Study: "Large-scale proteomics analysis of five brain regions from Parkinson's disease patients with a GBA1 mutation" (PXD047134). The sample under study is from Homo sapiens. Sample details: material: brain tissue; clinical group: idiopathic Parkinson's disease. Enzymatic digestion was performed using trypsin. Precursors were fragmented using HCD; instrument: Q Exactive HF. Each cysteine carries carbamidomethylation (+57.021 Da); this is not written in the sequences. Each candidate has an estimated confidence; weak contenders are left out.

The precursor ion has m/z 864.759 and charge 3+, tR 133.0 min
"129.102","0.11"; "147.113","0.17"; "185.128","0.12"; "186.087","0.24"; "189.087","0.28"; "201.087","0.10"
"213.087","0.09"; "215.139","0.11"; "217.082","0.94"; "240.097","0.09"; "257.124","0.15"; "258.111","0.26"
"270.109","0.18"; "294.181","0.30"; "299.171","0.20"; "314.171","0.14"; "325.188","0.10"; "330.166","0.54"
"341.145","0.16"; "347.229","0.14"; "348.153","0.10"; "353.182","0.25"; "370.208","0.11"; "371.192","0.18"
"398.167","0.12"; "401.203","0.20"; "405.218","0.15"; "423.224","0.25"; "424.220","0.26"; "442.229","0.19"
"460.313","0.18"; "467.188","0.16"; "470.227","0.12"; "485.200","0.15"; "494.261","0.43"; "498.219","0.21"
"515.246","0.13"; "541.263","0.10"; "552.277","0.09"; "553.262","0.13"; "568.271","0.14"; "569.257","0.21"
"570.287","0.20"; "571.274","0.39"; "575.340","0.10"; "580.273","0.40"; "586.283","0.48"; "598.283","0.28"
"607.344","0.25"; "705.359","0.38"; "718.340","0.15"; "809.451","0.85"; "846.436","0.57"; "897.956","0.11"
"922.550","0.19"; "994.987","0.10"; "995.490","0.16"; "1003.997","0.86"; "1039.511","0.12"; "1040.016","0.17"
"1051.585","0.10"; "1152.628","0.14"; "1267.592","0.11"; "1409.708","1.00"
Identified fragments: y1 at 147.113, y3 at 347.229, y4 at 460.313, y5 at 575.340, y7 at 809.451, y9 at 1051.585, y10 at 1152.628, y12 at 1409.708, y12++ at 705.359, y17++ at 897.956, y19++ at 1003.997, y20++ at 1039.511, b2 at 217.082, b3 at 330.166, b4 at 401.203, b5 at 515.246, b6 at 586.283, y1-H2O at 129.102, y19-H2O++ at 994.987, y19-NH3++ at 995.490, b5-NH3 at 498.219, b6-H2O at 568.271, b6-NH3 at 569.257, a2 at 189.087, internal IA at 185.128, internal AN at 186.087, internal PD at 213.087, internal ANA at 257.124, internal PDG at 270.109, internal IAN at 299.171, internal EIA at 314.171, internal APDG at 341.145, internal IANA at 370.208, internal NAPD at 398.167, internal PDGAGS at 485.200, y20++ iso1 at 1040.016
Top candidate: SEIANAPDGAGSLPCTELPHDLSLK (prob. 99%)
Theoretical neutral mass: 2591.2537 Da; Intensity explained: 62%; Bond coverage: 14 of 24; Source protein: Reticulon-4 (RTN4, Q9NQC3); Position in protein: 898-922; Residues the ladder does not order: S1-E2, P7-D8, G9-L13, P14-C15, E17-L18, P19-H20, S23-L24